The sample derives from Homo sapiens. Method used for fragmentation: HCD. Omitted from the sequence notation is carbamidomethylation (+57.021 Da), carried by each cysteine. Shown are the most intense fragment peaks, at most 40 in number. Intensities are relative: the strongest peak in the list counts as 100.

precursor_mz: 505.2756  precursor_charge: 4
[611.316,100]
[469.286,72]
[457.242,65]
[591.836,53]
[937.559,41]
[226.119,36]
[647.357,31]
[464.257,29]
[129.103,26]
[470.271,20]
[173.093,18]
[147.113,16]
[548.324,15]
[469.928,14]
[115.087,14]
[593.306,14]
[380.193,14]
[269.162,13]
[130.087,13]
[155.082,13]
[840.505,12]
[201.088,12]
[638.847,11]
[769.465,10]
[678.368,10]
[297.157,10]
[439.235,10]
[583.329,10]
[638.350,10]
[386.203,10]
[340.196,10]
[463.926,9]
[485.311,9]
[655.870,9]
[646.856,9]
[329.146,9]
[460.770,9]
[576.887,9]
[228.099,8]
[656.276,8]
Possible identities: {"KGEAAPGPQSSAPAQRPQLK": "confident, 99%"}
Modified residues: none
Theoretical neutral mass: 2017.0705 Da
Source protein: Protein phosphatase 1 regulatory subunit 15A (PPP1R15A, O75807)
Measured neutral mass: 2017.073 Da
Residues whose order the peaks leave open: K1-A4, P6-G7, S11-A12, Q15-R16, P17-L19
Labelled peaks:
611.316 b7
469.286 y8²⁺
457.242 b5
591.836 y11²⁺
937.559 y8
226.119 int. PQ
647.357 y12-NH3²⁺
129.103 y1-H2O
173.093 int. EA-CO
147.113 y1
548.324 y10²⁺
469.928 y13³⁺
593.306 b7-H2O
380.193 int. PGPQ
130.087 y1-NH3
155.082 int. PG
840.505 y7
201.088 int. EA
769.465 y6
678.368 int. PAQRPQ
297.157 b3-H2O
439.235 b5-H2O
583.329 y11-NH3²⁺
386.203 b4
485.311 y4
655.870 y12²⁺
646.856 y12-H2O²⁺
329.146 int. GEAA
460.770 y8-NH3²⁺